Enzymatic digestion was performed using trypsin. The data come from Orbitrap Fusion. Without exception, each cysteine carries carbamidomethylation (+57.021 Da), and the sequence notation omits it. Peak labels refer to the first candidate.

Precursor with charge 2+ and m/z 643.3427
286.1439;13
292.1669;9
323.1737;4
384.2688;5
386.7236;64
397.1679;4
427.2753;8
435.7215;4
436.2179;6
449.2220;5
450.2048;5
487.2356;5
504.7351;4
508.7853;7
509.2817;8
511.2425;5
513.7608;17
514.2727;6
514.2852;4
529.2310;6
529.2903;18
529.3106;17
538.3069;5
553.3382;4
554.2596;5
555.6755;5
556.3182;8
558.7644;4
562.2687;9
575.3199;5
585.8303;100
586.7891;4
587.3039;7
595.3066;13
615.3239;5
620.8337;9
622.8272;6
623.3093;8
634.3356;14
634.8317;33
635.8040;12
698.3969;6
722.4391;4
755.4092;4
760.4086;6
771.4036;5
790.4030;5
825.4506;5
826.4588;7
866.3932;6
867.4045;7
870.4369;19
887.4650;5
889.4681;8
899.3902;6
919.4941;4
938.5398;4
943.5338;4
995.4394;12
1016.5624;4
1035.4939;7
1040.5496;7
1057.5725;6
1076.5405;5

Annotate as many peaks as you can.
386.7236 y6++
887.4650 y7+
1057.5725 y9+
529.2903 y9++
585.8303 y10++
427.2753 y3-NH3+
556.3182 y4-NH3+
755.4092 y6-NH3+
870.4369 y7-NH3+
435.7215 y7-NH3++
1040.5496 y9-NH3+
634.3356 precursor-H2O++
634.8317 precursor-NH3++

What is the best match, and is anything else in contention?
{"DLGIDAQELRR": "99%"}